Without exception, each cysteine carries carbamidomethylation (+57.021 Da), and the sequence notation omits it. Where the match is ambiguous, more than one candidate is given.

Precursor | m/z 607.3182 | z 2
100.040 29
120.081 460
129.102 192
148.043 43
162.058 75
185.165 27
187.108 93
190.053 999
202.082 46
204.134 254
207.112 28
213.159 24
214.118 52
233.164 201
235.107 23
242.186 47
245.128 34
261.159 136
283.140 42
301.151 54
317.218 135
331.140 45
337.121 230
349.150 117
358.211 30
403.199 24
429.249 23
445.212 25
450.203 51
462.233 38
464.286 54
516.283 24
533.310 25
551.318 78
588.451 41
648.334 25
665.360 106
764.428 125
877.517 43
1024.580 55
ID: [Acetyl]-M[Oxidation]FLVNSFLKG
Match confidence: 0.99
Also possible: none close
PTMs: acetylation on the N-terminus and oxidation on M1
Calculated monoisotopic mass: 1212.6213 Da
Precursor error: +0.5 ppm
Explained intensity: 89%
From protein: Calpain small subunit 1 (CAPNS1, P04632)
Location: 1-10
Order taken from the database: K9-G10
Peaks accounted for: 120.081 Imm-F | 162.058 a1 | 185.165 int(LV-CO) | 187.108 y2-NH3 | 190.053 b1 | 202.082 int(NS) | 204.134 y2 | 207.112 int(SF-CO) | 213.159 int(LV) | 214.118 int(VN) | 233.164 int(FL-CO) | 235.107 int(SF) | 242.186 int(LK) | 261.159 int(FL) | 283.140 int(VNS-H2O) | 301.151 int(VNS) | 317.218 y3 | 331.140 int(NSF-H2O) | 337.121 b2 | 349.150 int(NSF) | 450.203 b3 | 462.233 int(NSFL) | 464.286 y4 | 533.310 y5-H2O | 551.318 y5 | 648.334 y6-NH3 | 665.360 y6 | 764.428 y7 | 877.517 y8 | 1024.580 y9

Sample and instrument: The origin of the sample is Homo sapiens. Cells fractionated into secreted, cytoplasmic and nuclear proteins; cytoplasmic proteins digested for data-dependent bottom-up LC-MS/MS on a Q Exactive Orbitrap; MaxQuant label-free quantification. Conditions of this sample: strain: HUVEC (primary human umbilical vein endothelial cells); material: endothelial cells; extract: cytoplasmic protein fraction; treatment: untreated control; method: Q Exactive, data-dependent acquisition, label-free. Precursors were fragmented using HCD.